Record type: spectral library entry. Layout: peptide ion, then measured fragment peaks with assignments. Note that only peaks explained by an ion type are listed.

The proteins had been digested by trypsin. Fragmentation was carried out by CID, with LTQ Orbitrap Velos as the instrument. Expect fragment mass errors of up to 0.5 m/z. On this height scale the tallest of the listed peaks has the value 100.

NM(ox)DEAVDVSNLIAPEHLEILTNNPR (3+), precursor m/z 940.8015
  1073.28 [100] "y19++"
  1280.37 [72] "y23++"
  1122.79 [62] "y20++"
  752.53 [61] "y13++"
  717.05 [47] "y12++"
  1158.43 [43] "y21++"
  966.31 [38] "y17++"
  1015.90 [34] "y18++"
  922.57 [29] "y16++"
  1222.84 [16] "y22++"
  791.43 [10] "b7"
  956.50 [10] "y8"
  1388.63 [9] "b13"
  1318.64 [8] "y11-NH3"
  676.29 [7] "b6"
  890.46 [7] "b8"
  1317.62 [7] "b12"
  577.11 [6] "b5"
  601.37 [6] "y5"
  506.24 [6] "b4"
  827.51 [5] "y7"
Reliability: confident, 99%

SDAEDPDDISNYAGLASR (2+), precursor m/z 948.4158
  1378.70 [100] "y13"
  938.53 [81] "y9"
  1379.72 [63] "y13 isotope"
  690.07 [44] "y13++"
  574.35 [34] "y6"
  503.28 [34] "y5"
  1493.76 [26] "y14"
  518.16 [25] "b5"
  1051.61 [25] "y10"
  1494.76 [21] "y14 isotope"
  737.46 [20] "y7"
  847.63 [20] "y16++"
  851.50 [20] "y8"
  1393.61 [20] "b13"
  1563.68 [19] "b15"
  1322.55 [18] "b12"
  333.17 [18] "y3"
  1166.70 [13] "y11"
  1052.59 [12] "y10 isotope"
  1045.44 [10] "b10"
  1564.74 [10] "b15 isotope"
  845.43 [10] "b8"
  1634.63 [9] "b16"
  1159.62 [9] "b11"
  958.43 [9] "b9"
  1323.62 [8] "b12 isotope"
  827.41 [8] "b8-H2O"
  738.44 [8] "y7 isotope"
  1305.52 [8] "b12-NH3"
  500.25 [7] "b5-H2O"
  1304.49 [7] "b12-H2O"
  1375.60 [7] "b13-H2O"
  852.58 [7] "y8 isotope"
  1361.74 [7] "y13-NH3"
  1394.56 [6] "b13 isotope"
  1281.80 [6] "y12"
  1635.79 [6] "b16 isotope"
  1167.64 [5] "y11 isotope"
  1546.74 [5] "b15-NH3"
  921.56 [5] "y9-NH3"
  1360.62 [5] "y13-H2O"
  504.28 [5] "y5 isotope"
  920.50 [5] "y9-H2O"
  446.34 [5] "y4"
  316.11 [5] "y3-NH3"
  846.33 [5] "b8 isotope"
  1545.69 [4] "b15-H2O"
  556.33 [4] "y6-H2O"
  1141.54 [4] "b11-H2O"
  1046.62 [4] "b10 isotope"
Reliability: confident, 99%

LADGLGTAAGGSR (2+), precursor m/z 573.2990
  564.46 [100] "prec-H2O++"
  676.43 [69] "y8"
  470.25 [26] "b5"
  677.42 [23] "y8 isotope"
  447.30 [20] "y5"
  376.26 [18] "y4"
  518.33 [14] "y6"
  619.41 [13] "y7"
  961.53 [13] "y11"
  481.32 [12] "y11++"
  472.41 [10] "y11-H2O++"
  527.38 [9] "b6"
  846.53 [9] "y10"
  770.51 [8] "b9"
  681.39 [7] "b8-H2O"
  699.44 [7] "b8"
  658.37 [7] "y8-H2O"
  452.34 [7] "b5-H2O"
  628.35 [6] "b7"
  962.54 [5] "y11 isotope"
  789.58 [5] "y9"
  300.17 [5] "b3"
  357.19 [4] "b4"
  471.33 [4] "b5 isotope"
  509.24 [4] "b6-H2O"
  610.41 [4] "b7-H2O"
  519.40 [4] "y6 isotope"
  528.33 [3] "b6 isotope"
  448.37 [3] "y5 isotope"
  377.38 [3] "y4 isotope"
  620.34 [3] "y7 isotope"
  847.52 [3] "y10 isotope"
  790.55 [3] "y9 isotope"
Reliability: confident, 99%

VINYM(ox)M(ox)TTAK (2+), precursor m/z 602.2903
  496.31 [100] "y8++"
  991.45 [88] "y8"
  593.47 [62] "prec-H2O++"
  992.44 [29] "y8 isotope"
  877.37 [28] "y7"
  552.90 [27] "y9++"
  714.35 [23] "y6"
  567.28 [15] "y5"
  439.24 [13] "y7++"
  185.04 [10] "a2"
  878.49 [9] "y7 isotope"
  327.17 [9] "b3"
  213.08 [8] "b2"
  473.37 [8] "b4-NH3"
  715.37 [7] "y6 isotope"
  490.26 [5] "b4"
  472.28 [5] "b4-H2O"
  974.44 [4] "y8-NH3"
  462.30 [4] "a4"
  637.32 [4] "b5"
  420.23 [4] "y4"
  968.46 [3] "b8-H2O"
Reliability: confident, 99%

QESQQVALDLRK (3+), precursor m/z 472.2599
  579.58 [100] "y10++"
  466.33 [68] "prec-H2O+++"
  358.40 [36] "y6++"
  386.68 [35] "b7++ or y10+++"
  644.38 [34] "y5"
  715.51 [33] "y6"
  583.30 [31] "b5-H2O"
  407.88 [21] "y7++"
  535.99 [18] "y9++"
  531.36 [18] "y4"
  341.74 [17] "b6-H2O++"
  241.05 [13] "b2-NH3"
  753.41 [12] "b7-H2O"
  416.30 [12] "y3"
  322.70 [10] "y5++"
  377.33 [10] "b7-H2O++"
  328.13 [8] "b3-NH3"
  645.47 [7] "y5 isotope"
  208.78 [6] "y3++"
  754.41 [4] "b7-H2O isotope"
  814.56 [4] "y7"
  532.44 [3] "y4 isotope"
Reliability: confident, 99%

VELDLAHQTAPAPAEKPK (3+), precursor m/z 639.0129
  844.24 [100] "y16++"
  837.59 [62] "y8"
  669.45 [46] "y6"
  419.38 [38] "y8++"
  1078.59 [29] "b10"
  838.57 [27] "y8 isotope"
  787.71 [22] "y15++"
  531.02 [22] "b10-H2O++"
  335.34 [18] "y6++"
  1079.59 [17] "b10 isotope"
  908.78 [15] "y17++ or y9"
  670.49 [14] "y6 isotope"
  539.70 [14] "b10++"
  623.97 [13] "b12++"
  614.99 [10] "b12-H2O++"
  730.17 [10] "y14++"
  588.54 [9] "b11++"
  495.46 [9] "b9-H2O++"
  673.57 [8] "y13++"
  504.39 [8] "b9++"
  229.07 [6] "b2"
  740.55 [5] "y7"
  454.89 [5] "y9++"
  1246.74 [5] "b12"
  483.41 [4] "y4-H2O"
  1060.66 [4] "b10-H2O"
  201.15 [3] "a2"
Reliability: confident, 99%